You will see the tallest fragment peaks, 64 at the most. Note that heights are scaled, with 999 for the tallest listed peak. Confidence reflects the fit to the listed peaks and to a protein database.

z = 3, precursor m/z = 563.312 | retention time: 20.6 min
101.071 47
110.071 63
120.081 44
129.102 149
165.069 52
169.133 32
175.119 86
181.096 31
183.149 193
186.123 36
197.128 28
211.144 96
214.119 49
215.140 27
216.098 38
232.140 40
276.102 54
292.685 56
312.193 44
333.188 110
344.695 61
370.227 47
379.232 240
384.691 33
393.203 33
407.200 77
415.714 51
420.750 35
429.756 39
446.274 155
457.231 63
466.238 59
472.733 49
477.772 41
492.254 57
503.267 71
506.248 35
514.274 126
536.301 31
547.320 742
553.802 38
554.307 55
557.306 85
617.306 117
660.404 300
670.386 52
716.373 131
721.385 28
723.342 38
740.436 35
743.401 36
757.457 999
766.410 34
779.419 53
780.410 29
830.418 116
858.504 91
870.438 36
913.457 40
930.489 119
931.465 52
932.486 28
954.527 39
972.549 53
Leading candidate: M[Oxidation]QKVNVNTPITITGR
Reliability: firm
Modified residues: oxidation on M1 | Molecular formula: C71H126N22O23S | Cleavages seen: 12 of 14 | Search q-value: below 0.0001 | Taxon: Akkermansia muciniphila | Order taken from the database: M1-Q2, K3-V4
Fragment assignments: 757.457 y7+ | 547.320 y5+ | 660.404 y6+ | 379.232 y7++ | 183.149 int PI-CO | 446.274 y4+ | 716.373 b6+ | 617.306 b5+ | 830.418 b7+ | 333.188 y3+ | 211.144 int PI | 858.504 y8+ | 175.119 y1+ | 557.306 precursor-H2O+++ | 407.200 b7-NH3++ | 503.267 b4+ | 457.231 b8-H2O++ | 466.238 b8++ | 276.102 b2+ | 972.549 y9+ | 931.465 b8+ | 415.714 b7++ | 214.119 int VN | 101.071 immonium Q | 370.227 y7-H2O++ | 312.193 int TPI | 477.772 y9-H2O++ | 232.140 y2+ | 913.457 b8-H2O+ | 429.756 y8++ | 216.098 int NT | 186.123 int VN-CO | 420.750 y8-H2O++ | 506.248 b9-NH3++ | 740.436 y7-NH3+ | 197.128 int IT-H2O | 215.140 int IT

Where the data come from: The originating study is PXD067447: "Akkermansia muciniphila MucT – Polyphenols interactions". Organism of origin: Akkermansia muciniphila ATCC BAA-835. Peptides were generated by digestion with trypsin. Tandem mass spectra were obtained on Orbitrap Exploris 480 by means of HCD fragmentation.